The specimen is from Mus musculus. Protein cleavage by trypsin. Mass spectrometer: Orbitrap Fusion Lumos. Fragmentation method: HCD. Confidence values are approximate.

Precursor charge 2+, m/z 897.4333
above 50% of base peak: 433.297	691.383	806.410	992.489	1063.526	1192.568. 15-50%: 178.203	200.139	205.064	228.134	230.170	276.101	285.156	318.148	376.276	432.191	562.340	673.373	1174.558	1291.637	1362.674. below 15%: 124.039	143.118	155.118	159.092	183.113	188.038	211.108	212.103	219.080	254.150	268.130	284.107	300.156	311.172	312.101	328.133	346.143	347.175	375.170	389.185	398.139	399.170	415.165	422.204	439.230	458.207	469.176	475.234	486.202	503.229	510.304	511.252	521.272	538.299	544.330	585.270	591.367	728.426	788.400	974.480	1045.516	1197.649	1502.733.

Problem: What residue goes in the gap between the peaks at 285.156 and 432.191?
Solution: The distance between the peaks is 147.035, which fits the residue mass of methionine (M) with oxidation, 147.035.

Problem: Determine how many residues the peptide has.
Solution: 14 amino acid residues.

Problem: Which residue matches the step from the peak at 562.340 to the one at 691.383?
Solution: The spacing of 129.043 matches glutamate (E), whose residue mass is 129.043.

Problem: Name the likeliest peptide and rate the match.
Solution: NLGM(+15.99)AVEAWDEEGK(+229.16), 99%

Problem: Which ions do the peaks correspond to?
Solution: 376.28 y1, 433.30 y2, 562.34 y3, 691.38 y4, 806.41 y5, 992.49 y6, 1063.53 y7, 1192.57 y8, 1291.64 y9, 1362.67 y10, 228.13 b2, 285.16 b3, 432.19 b4, 503.23 b5, 544.33 y3-H2O, 673.37 y4-H2O, 788.40 y5-H2O, 974.48 y6-H2O, 1045.52 y7-H2O, 1174.56 y8-H2O, 1502.73 y12-CH4SO, 211.11 b2-NH3, 268.13 b3-NH3, 415.17 b4-NH3, 439.23 b5-CH4SO, 486.20 b5-NH3, 538.30 b6-CH4SO, 585.27 b6-NH3, 200.14 a2, 475.23 a5, 205.06 int(GM(+15.99)), 219.08 int(M(+15.99)A), 276.10 int(GM(+15.99)A), 300.16 int(AVE), 318.15 int(LGM(+15.99)), 375.17 int(GM(+15.99)AV), 389.19 int(LGM(+15.99)A), 159.09 imm. W, 230.17 tag ion

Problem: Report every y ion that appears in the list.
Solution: y1, y2, y3, y4, y5, y6, y7, y8, y9 and y10.

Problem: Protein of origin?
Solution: Acetoacetyl-CoA synthetase (Aacs, Q9D2R0), residues 463 to 476.

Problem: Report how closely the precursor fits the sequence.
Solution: theoretical_mz=897.4325; error=+0.9 ppm.